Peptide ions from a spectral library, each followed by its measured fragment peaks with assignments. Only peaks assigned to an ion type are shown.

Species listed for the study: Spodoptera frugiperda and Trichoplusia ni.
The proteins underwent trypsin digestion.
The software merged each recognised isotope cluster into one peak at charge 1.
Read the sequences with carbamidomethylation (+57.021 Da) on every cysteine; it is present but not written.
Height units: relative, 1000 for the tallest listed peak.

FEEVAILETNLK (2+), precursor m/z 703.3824
120.081 1000 (imm. F);
129.102 161 (y1-H2O);
130.087 77 (y1-NH3);
143.118 52 (int VA-CO);
147.113 161 (y1);
157.133 58 (int AI-CO);
171.113 40 (int VA);
185.128 60 (int AI);
199.181 43 (int IL-CO);
200.139 55 (int NL-CO);
201.124 134 (int EV-CO);
215.139 46 (int LE-CO);
216.098 79 (int TN);
227.175 42 (int IL);
228.135 61 (int NL);
229.118 80 (int EV);
243.134 75 (int LE);
249.124 659 (a2);
259.091 114 (int EE);
260.197 82 (y2);
277.118 781 (b2);
298.213 38 (int AIL);
300.157 78 (int EVA);
329.185 57 (int TNL);
340.148 88 (int EEV-H2O);
345.142 45 (int ETN);
357.214 49 (y3-NH3);
358.162 65 (int EEV);
374.240 115 (y3);
406.161 360 (b3);
475.288 217 (y4);
505.230 46 (b4);
586.318 51 (y5-H2O);
604.330 167 (y5);
717.414 307 (y6);
830.500 222 (y7);
901.536 295 (y8);
1000.605 100 (y9);
1129.643 91 (y10)
Reliability: 0.99